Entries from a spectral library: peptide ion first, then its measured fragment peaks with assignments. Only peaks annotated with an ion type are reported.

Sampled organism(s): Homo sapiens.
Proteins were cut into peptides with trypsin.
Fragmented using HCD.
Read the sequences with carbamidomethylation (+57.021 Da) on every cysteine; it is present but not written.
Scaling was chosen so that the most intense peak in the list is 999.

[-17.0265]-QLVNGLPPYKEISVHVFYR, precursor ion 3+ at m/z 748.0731
- 110.071=37 immonium H
- 120.081=17 immonium F
- 136.075=30 immonium Y
- 172.071=41 internal-NG
- 175.119=37 y1+
- 197.128=17 a2+
- 214.118=47 internal-VN
- 271.139=52 internal-VNG
- 285.155=31 internal-NGL
- 296.196=32 a3+
- 324.191=47 b3+
- 338.180=18 y2+
- 358.176=29 internal-PPY
- 361.191=62 y5++
- 438.234=52 b4+
- 485.249=72 y3+
- 486.267=67 internal-PPYK
- 495.255=662 b5+
- 510.783=17 y8++
- 580.346=20 a6+
- 584.319=89 y4+
- 608.338=18 b6+
- 615.314=39 internal-PPYKE
- 639.352=35 y10++
- 640.345=21 y16+++
- 720.878=24 y11++
- 721.378=115 y5+
- 728.394=24 internal-PPYKEI
- 742.401=28 parent-NH3+++
- 769.411=112 y12++
- 769.911=125 y12++ M+1
- 808.929=27 y13-H2O++
- 809.429=35 y13-NH3++
- 817.936=999 y13++
- 874.480=21 y14++
- 902.986=35 y15++
- 903.492=44 y15++ M+1
- 907.476=123 y7+
- 960.005=36 y16++
- 960.514=69 y16++ M+1
- 965.502=18 b9+
- 1020.561=60 y8+
- 1149.603=65 y9+
- 1222.637=17 b11+
- 1277.685=29 y10+
- 1440.769=22 y11+
- 1537.810=25 y12+
- 1538.813=31 y12+ M+1
Estimated confidence: firm

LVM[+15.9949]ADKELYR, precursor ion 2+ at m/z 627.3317
- 104.053=90 immonium M
- 136.076=322 immonium Y
- 158.093=59 y1-NH3+
- 175.120=620 y1+
- 185.165=999 a2+
- 213.160=423 b2+
- 219.081=357 internal-M[+15.9949]A
- 360.196=108 b3+
- 451.268=108 y3+
- 489.257=618 y8-CH4SO++
- 512.254=67 y8-H2O++
- 521.256=766 y8++
- 538.791=397 y9-CH4SO++
- 546.264=77 b5+
- 570.790=400 y9++
- 580.309=111 y4+
- 595.333=874 parent-CH4SO++
- 708.406=329 y5+
- 823.430=316 y6+
- 894.469=581 y7+
- 977.512=832 y8-CH4SO+
- 1041.506=436 y8+
Estimated confidence: firm

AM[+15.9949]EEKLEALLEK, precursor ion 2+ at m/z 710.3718
- 129.102=999 y1-H2O+
- 130.086=494 y1-NH3+
- 147.113=895 y1+
- 155.082=307 b2-CH4SO+
- 215.139=95 internal-LE-CO
- 219.080=442 b2+
- 243.134=143 internal-LE
- 258.145=927 y2-H2O+
- 259.092=94 internal-EE
- 276.155=772 y2+
- 277.085=107 internal-M[+15.9949]E
- 284.124=245 b3-CH4SO+
- 314.171=209 internal-LEA
- 348.122=360 b3+
- 371.229=89 y3-H2O+
- 389.239=517 y3+
- 413.166=179 b4-CH4SO+
- 427.255=153 internal-LEAL
- 459.715=125 b8++
- 477.165=145 b4+
- 502.324=207 y4+
- 555.350=208 y5-H2O+
- 573.360=353 y5+
- 592.331=114 y10-H2O++
- 601.340=101 y10++
- 605.257=86 b5+
- 642.856=126 y11-CH4SO++
- 654.345=153 b6-CH4SO+
- 674.856=171 y11++
- 678.374=660 parent-CH4SO++
- 684.394=132 y6-H2O+
- 702.403=397 y6+
- 718.345=219 b6+
- 783.385=110 b7-CH4SO+
- 797.476=119 y7-H2O+
- 815.487=580 y7+
- 847.386=217 b7+
- 854.426=207 b8-CH4SO+
- 918.424=445 b8+
- 943.582=383 y8+
- 967.509=235 b9-CH4SO+
- 1003.514=83 a9+
- 1031.508=417 b9+
- 1072.624=302 y9+
- 1080.592=138 b10-CH4SO+
- 1144.589=85 b10+
- 1201.667=425 y10+
Estimated confidence: firm

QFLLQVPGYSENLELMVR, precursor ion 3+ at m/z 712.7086
- 155.081=386 internal-PG
- 175.119=451 y1+
- 200.139=126 internal-QV-CO
- 228.134=155 internal-QV
- 233.165=127 internal-FL-CO
- 242.150=244 internal-LQ
- 248.139=161 a2+
- 261.159=116 internal-FL
- 274.188=216 y2+
- 276.134=222 b2+
- 318.144=223 internal-PGY
- 355.233=159 internal-LLQ
- 371.208=124 b3-H2O+
- 372.190=250 b3-NH3+
- 389.218=495 b3+
- 405.176=144 internal-PGYS
- 405.229=348 y3+
- 485.275=190 b4-NH3+
- 502.303=268 b4+
- 518.312=637 y4+
- 612.351=264 b5-H2O+
- 630.360=280 b5+
- 647.355=999 y5+
- 695.839=114 y12-NH3++
- 704.348=405 y12++
- 729.429=323 b6+
- 760.438=462 y6+
- 857.452=104 y7-NH3+
- 874.482=725 y7+
- 1003.522=364 y8+
- 1073.536=162 y9-NH3+
- 1090.555=760 y9+
- 1253.626=145 y10+
- 1293.609=97 y11-NH3+
- 1310.641=333 y11+
- 1390.679=168 y12-NH3+
- 1407.693=402 y12+
Estimated confidence: firm

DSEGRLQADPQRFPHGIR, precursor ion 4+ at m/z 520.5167
- 101.071=23 immonium Q
- 102.055=43 immonium E
- 110.072=35 immonium H
- 120.081=34 immonium F
- 175.071=180 a2+
- 175.119=70 y1+
- 185.056=30 b2-H2O+
- 203.066=59 b2+
- 345.224=63 y3+
- 369.876=181 y9+++
- 382.219=19 internal-PQR
- 441.756=20 y7++
- 482.282=24 y4+
- 505.785=46 y8++
- 516.266=18 parent-NH3++++
- 529.288=19 internal-PQRF
- 545.231=17 b5+
- 545.800=80 y9-NH3++
- 554.311=999 y9++
- 579.336=47 y5+
- 583.320=133 y15+++
- 611.825=21 y10++
- 612.327=23 y10++ M+1
- 626.334=121 y16+++
- 647.344=32 y11++
- 647.846=37 y11++ M+1
- 655.345=48 y17+++
- 711.372=20 y12++
- 726.403=45 y6+
- 839.398=19 b8-H2O+
- 857.411=76 b8+
- 972.437=51 b9+
Estimated confidence: firm

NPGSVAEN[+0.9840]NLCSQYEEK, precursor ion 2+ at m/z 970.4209
- 136.076=160 immonium Y
- 147.113=185 y1+
- 184.108=146 a2+
- 195.076=229 b2-NH3+
- 212.103=409 b2+
- 224.103=92 internal-PGS-H2O
- 242.113=150 internal-PGS
- 251.115=121 b3-H2O+
- 252.097=186 b3-NH3+
- 258.144=181 y2-H2O+
- 269.124=115 b3+
- 276.155=201 y2+
- 338.145=380 b4-H2O+
- 339.128=278 b4-NH3+
- 341.181=114 internal-PGSV
- 356.156=288 b4+
- 387.187=186 y3-H2O+
- 405.199=156 y3+
- 412.219=84 internal-PGSVA
- 427.229=117 a5+
- 437.214=388 b5-H2O+
- 438.200=189 b5-NH3+
- 455.228=99 b5+
- 526.263=145 b6+
- 568.261=334 y4+
- 638.280=88 b7-NH3+
- 655.298=72 b7+
- 696.321=106 y5+
- 770.334=69 b8+
- 783.351=344 y6+
- 913.396=312 y16++
- 943.378=408 y7+
- 961.422=72 parent-H2O++
- 1056.466=250 y8+
- 1170.510=325 y9+
- 1285.539=477 y10+
- 1396.571=106 y11-H2O+
- 1414.578=539 y11+
- 1468.590=82 y12-NH3+
- 1485.617=999 y12+
- 1584.683=216 y13+
- 1671.717=186 y14+
- 1728.743=143 y15+
Estimated confidence: firm